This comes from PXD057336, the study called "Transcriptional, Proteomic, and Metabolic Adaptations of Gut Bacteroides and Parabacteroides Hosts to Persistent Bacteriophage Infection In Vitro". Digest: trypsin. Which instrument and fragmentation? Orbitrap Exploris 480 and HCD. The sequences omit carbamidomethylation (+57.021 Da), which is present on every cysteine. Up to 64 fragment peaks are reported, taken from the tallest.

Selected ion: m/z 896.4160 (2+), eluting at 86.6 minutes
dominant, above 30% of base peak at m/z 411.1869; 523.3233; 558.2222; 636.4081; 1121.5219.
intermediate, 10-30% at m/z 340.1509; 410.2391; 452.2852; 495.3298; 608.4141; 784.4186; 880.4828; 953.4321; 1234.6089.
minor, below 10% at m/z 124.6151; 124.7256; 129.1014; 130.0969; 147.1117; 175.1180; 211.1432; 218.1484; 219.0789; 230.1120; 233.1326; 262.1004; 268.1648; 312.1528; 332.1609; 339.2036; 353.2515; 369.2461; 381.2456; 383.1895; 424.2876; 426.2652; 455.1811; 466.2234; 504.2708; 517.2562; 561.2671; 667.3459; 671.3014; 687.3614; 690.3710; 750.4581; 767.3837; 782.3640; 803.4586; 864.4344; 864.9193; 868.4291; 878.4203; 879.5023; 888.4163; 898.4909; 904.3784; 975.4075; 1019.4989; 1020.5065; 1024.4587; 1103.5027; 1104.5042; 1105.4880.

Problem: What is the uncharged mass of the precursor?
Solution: 1790.817 Da, i.e. (m/z − 1.00728) × 2.

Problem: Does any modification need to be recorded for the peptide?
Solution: Yes, this peptide has cyclisation to pyroglutamate on the N-terminus and oxidation on M5.

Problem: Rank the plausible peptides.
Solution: (-17.03)-QDIAM(+15.99)LPAGNDYSQAAK
Reliability: firm

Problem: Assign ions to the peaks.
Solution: y11 = 1121.5219, b4 = 411.1869, b5 = 558.2222, b3 = 340.1509, y12 = 1234.6089, y9 = 953.4321, internal LPAG = 339.2036, y11(2+) = 561.2671, internal AM(+15.99) = 219.0789, y6 = 667.3459, y7 = 782.3640, y10 = 1024.4587, y11-NH3 = 1104.5042, y5 = 504.2708, y1-H2O = 129.1014, y1 = 147.1117, a4 = 383.1895, internal IAM(+15.99) = 332.1609, a3 = 312.1528, y2 = 218.1484, b9-H2O = 878.4203, y11-H2O = 1103.5027, b6 = 671.3014, internal LP = 211.1432

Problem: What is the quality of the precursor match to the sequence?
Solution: From the calculated m/z, 896.4145, an error of +1.6 ppm follows.